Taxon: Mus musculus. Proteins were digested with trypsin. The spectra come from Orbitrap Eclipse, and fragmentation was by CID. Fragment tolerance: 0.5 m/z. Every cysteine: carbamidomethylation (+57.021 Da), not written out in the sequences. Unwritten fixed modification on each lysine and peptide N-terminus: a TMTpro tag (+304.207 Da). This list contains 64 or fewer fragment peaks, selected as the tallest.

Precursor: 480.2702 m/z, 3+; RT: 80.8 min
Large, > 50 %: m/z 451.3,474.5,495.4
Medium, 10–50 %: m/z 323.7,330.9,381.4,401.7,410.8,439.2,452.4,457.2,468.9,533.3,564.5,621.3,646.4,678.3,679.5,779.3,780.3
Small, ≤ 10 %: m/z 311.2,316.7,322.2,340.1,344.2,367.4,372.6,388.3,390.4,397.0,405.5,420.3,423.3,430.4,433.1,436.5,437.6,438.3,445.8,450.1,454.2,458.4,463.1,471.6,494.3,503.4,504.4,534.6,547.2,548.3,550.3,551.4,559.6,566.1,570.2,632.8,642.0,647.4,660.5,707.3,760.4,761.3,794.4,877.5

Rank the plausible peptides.
QNLTQDLFR, probability 90%

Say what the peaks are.
474.5 p-H2O 3+ | 381.4 b4 2+ | 678.3 y5 | 779.3 y6 | 547.2 b2 | 390.4 y6 2+ | 433.1 b1 | 322.2 y2

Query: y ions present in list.
y2, y5 and y6.

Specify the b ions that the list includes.
b1, b2 and b4.